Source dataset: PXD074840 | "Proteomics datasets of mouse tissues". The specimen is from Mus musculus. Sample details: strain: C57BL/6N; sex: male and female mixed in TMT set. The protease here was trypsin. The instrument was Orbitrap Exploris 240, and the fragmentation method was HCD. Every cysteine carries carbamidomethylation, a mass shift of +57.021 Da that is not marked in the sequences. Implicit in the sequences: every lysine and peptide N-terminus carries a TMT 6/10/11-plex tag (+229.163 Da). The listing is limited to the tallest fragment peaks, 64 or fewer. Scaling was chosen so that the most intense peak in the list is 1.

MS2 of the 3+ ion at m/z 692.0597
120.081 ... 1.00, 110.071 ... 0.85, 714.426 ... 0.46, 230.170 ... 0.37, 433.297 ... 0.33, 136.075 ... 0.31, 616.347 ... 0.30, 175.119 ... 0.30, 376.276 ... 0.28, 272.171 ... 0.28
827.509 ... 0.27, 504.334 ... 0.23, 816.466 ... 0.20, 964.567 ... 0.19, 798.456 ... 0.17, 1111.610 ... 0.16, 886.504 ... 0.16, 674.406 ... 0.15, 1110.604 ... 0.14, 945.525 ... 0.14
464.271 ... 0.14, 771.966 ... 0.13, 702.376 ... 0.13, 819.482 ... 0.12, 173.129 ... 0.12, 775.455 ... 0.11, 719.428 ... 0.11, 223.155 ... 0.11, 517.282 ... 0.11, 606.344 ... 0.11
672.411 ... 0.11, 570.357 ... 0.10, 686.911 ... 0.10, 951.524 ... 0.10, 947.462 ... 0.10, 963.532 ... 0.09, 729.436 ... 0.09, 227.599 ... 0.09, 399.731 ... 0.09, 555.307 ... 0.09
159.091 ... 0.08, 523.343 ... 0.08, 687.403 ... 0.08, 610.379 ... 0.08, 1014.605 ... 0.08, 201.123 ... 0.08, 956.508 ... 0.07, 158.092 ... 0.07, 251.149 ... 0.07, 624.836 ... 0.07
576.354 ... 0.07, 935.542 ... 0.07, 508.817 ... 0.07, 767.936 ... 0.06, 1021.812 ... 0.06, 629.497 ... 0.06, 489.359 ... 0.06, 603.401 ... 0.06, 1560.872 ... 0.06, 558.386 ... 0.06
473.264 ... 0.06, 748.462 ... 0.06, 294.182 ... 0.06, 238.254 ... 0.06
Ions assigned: y1 +R (175.119), y7 (714.426), y8 +I (827.509), y9 +H (964.567), b3 +DAT (517.282), b4 +V (616.347), b5 +L (729.436), b6 +S (816.466), b7 +F (963.532), b8 +F (1110.604), y1-NH3 (158.092), b6-H2O (798.456), b7-H2O (945.525), a7 (935.542), internal TV-CO (173.129), internal TV (201.123), internal HI-CO (223.155), internal HI (251.149), immonium H (110.071), immonium F (120.081), intact tag (230.170), b8 isotope (1111.610)
Best match: DATVLSFFHILNGAALR
Probability correct: 99%
Close rivals: none close
PTMs: only the fixed ones | Formula: C93[13C]4H153N24[15N]O25 | Theoretical neutral mass: 2073.1574 Da | Precursor mass error: -0.1 ppm | Share of listed intensity explained: 53% | Backbone bonds with an ion: 9 of 16 | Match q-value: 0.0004 | Source protein: Leucine-rich PPR motif-containing protein, mitochondrial (Lrpprc, Q6PB66) | Measured neutral mass: 2073.157 Da